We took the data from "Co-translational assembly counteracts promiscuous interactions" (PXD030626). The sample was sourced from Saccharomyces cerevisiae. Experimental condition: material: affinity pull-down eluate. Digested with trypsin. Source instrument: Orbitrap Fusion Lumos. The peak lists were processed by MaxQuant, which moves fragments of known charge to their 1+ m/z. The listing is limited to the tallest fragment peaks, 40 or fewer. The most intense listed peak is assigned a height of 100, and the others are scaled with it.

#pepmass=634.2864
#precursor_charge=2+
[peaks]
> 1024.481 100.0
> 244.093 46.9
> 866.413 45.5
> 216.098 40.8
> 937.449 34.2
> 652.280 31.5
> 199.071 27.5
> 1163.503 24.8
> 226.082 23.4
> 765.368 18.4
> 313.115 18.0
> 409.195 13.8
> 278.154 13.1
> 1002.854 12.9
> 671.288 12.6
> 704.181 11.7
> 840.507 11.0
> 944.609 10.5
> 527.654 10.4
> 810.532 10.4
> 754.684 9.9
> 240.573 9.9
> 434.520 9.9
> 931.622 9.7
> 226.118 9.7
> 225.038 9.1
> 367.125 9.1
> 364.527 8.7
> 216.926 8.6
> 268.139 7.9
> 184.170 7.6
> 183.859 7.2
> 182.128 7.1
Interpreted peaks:
| m/z | ion |
|---|---|
| 278.154 | y2 +MK |
| 409.195 | y3 +M |
| 652.280 | y5 +NE |
| 765.368 | y6 +I |
| 866.413 | y7 +T |
| 937.449 | y8 +A |
| 1024.481 | y9 +S |
| 244.093 | b2 +NE |
| 226.082 | b2-H2O |
| 313.115 | b3-H2O |
| 216.098 | a2 |
Sequence: NESATINEMMK
Est. probability: 99%
Modified residues: none
Share of listed intensity explained: 61%
Protein match: Fatty acid synthase subunit alpha (FAS2, P19097)
Residues: 1552-1562
Order not shown by the fragments: N1-E2, N7-E8, M10-K11